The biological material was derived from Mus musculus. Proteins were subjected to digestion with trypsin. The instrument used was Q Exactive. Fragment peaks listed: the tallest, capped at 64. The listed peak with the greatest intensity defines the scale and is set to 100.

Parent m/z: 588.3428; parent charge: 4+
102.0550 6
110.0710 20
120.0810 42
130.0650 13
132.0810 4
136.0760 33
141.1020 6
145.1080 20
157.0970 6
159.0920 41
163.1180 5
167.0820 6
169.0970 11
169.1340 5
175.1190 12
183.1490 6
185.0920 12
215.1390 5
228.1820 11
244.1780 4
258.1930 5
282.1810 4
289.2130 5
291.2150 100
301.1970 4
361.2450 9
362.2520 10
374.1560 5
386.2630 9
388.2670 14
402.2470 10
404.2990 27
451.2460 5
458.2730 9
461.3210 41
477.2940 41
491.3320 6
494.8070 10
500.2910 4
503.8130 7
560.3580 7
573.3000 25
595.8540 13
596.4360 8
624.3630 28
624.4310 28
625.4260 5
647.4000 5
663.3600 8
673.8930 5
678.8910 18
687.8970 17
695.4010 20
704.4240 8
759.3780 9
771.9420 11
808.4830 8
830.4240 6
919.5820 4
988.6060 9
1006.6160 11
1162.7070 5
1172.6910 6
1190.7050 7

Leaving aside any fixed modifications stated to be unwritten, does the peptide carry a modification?
Yes (an iTRAQ 4-plex tag on the N-terminus and an iTRAQ 4-plex tag on K19).

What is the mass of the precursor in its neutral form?
2349.342 Da; that is (m/z − 1.00728) times 4.

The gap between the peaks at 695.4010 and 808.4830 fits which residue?
The gap amounts to 113.0820; the matching residue is leucine or isoleucine (L/I) at residue mass 113.0841.

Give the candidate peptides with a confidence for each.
{"(itraq4)-RPILPPTSPSPSPALAFWK(itraq4)": "near certain, 99%"}

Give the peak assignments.
m/z 291.2150: y1
m/z 120.0810: immonium F
m/z 159.0920: immonium W
m/z 477.2940: y2
m/z 624.3630: y3
m/z 624.4310: b4
m/z 695.4010: y4
m/z 145.1080: cleaved tag
m/z 678.8910: b12-H2O++
m/z 687.8970: b12++
m/z 595.8540: b10++
m/z 185.0920: SP internal
m/z 771.9420: b14++
m/z 1006.6160: b8
m/z 169.0970: PA internal
m/z 494.8070: b8-H2O++
m/z 361.2450: b5++
m/z 988.6060: b8-H2O
m/z 808.4830: y5
m/z 596.4360: a4
m/z 1190.7050: b10
m/z 503.8130: b8++
m/z 157.0970: SP-CO internal
m/z 167.0820: SP-H2O internal
m/z 1172.6910: b10-H2O
m/z 141.1020: PA-CO internal
m/z 1162.7070: a10
m/z 919.5820: b7
m/z 282.1810: PAL internal

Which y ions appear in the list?
y1, y2, y3, y4 and y5.

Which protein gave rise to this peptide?
Protein MENT (Ment, Q569E4), residues 304 to 322; number of other genes with the same peptide: 1.

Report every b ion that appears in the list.
b4, b5, b7, b8, b10, b12 and b14.